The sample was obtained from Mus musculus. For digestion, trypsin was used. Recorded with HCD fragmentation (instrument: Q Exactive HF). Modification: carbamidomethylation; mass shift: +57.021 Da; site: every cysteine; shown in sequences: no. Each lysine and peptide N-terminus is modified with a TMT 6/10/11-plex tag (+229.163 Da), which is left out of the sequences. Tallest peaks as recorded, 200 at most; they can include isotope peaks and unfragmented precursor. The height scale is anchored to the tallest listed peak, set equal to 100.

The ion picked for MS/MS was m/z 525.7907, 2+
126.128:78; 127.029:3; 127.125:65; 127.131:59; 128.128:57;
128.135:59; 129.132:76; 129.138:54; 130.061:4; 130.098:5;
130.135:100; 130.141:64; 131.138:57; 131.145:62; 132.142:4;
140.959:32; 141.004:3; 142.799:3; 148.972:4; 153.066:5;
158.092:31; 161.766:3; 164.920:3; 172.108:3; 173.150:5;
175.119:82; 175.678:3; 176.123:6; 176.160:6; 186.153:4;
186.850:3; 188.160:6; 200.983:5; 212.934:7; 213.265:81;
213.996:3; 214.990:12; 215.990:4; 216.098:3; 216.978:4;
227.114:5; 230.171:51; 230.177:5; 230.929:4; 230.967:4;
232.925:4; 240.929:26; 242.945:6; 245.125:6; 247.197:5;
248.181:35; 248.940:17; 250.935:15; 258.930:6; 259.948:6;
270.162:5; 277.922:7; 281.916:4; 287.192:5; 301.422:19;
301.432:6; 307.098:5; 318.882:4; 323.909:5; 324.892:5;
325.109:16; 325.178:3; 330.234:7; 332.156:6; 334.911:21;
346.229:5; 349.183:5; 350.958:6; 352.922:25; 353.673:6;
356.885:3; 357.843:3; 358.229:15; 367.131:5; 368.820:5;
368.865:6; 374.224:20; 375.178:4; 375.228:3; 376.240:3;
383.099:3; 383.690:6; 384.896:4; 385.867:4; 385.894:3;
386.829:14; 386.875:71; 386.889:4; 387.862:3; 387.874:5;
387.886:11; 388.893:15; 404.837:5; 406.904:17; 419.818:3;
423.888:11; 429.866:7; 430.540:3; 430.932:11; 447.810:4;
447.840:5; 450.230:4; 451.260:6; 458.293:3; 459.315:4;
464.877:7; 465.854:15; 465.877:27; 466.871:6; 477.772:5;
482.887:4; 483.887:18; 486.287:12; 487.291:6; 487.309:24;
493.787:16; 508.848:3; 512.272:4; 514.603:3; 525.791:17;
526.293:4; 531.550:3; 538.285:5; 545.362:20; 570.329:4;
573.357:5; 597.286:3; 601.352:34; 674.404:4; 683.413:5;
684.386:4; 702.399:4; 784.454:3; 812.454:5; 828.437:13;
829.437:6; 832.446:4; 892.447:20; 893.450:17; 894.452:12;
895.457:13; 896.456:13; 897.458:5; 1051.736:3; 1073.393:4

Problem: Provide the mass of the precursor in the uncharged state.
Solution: With 1.00728 as the proton mass, (m/z − 1.00728) × 2 = 1049.567 Da.

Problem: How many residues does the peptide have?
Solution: The peptide has 8 residues.

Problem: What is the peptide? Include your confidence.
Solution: GSLNTSSR (prob. 98%)

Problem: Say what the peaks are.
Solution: [(126.128, "reporter"), (127.125, "reporter"), (127.131, "reporter"), (128.128, "reporter"), (128.135, "reporter"), (129.132, "reporter"), (129.138, "reporter"), (130.135, "reporter"), (130.141, "reporter"), (131.138, "reporter"), (131.145, "reporter"), (132.142, "reporter 13C"), (158.092, "y(1)-NH3"), (175.119, "y(1)"), (176.123, "y(1) 13C"), (230.171, "cleaved tag"), (245.125, "y(2)-NH3"), (287.192, "b(1)"), (332.156, "y(3)-NH3"), (346.229, "a(2)"), (349.183, "y(3)"), (374.224, "b(2)"), (375.228, "b(2) 13C"), (450.230, "y(4)"), (459.315, "a(3)"), (487.309, "b(3)"), (525.791, "parent++"), (526.293, "parent++ 13C"), (573.357, "a(4)"), (601.352, "b(4)"), (674.404, "a(5)"), (684.386, "b(5)-H2O"), (702.399, "b(5)")]

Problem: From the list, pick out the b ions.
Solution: b1, b2, b3, b4 and b5.

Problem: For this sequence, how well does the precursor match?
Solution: Since the calculated m/z is 525.7907, the error works out to 0.0 ppm.